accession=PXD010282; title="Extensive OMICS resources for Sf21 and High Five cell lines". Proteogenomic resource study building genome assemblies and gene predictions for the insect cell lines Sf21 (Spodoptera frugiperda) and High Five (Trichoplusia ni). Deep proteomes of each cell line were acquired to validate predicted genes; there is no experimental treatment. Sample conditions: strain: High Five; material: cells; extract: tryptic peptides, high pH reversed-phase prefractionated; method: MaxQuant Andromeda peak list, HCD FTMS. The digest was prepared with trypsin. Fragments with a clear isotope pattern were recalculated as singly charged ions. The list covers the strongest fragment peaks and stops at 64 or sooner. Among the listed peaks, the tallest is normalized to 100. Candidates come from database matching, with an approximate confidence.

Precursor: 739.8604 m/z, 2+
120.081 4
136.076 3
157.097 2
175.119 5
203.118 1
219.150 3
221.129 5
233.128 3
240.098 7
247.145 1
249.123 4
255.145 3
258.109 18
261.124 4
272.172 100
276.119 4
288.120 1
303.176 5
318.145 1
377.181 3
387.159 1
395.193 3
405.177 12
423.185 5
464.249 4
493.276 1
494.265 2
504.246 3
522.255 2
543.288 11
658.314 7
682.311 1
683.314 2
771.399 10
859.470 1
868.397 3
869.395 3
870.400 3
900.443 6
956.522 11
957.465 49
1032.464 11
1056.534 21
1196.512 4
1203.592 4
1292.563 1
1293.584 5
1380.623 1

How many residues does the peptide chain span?
It has 14 residues.

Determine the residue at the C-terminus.
R, arginine.

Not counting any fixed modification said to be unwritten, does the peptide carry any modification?
Yes, the peptide carries deamidation on N9.

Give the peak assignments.
imm. F = 120.08; int. VG = 157.10; y1 = 175.12; int. FV-CO = 219.15; int. TF-CO = 221.13; int. FV = 247.15; int. TF = 249.12; y2-NH3 = 255.15; b3-H2O = 258.11; y2 = 272.17; b3 = 276.12; a4 = 395.19; b4-H2O = 405.18; b4 = 423.19; b5-H2O = 504.25; b5 = 522.26; y5 = 543.29; y6 = 658.31; y7 = 771.40; y8 = 900.44; y9 = 957.47; y10 = 1056.53; y11 = 1203.59

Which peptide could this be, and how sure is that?
SSTFVGEIN[Deamidated]GVDPR [0.99]

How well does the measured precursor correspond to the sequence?
We calculate m/z 739.8597, so the error is +0.9 ppm.

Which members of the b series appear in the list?
b3, b4 and b5.

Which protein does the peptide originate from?
Malate dehydrogenase (LOC113495992, A0A7E5VRR1, Trichoplusia ni), residues 182 to 195.

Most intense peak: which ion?
The signal at m/z 272.172 corresponds to y2, namely the last 2 residues (PR), charge 1+.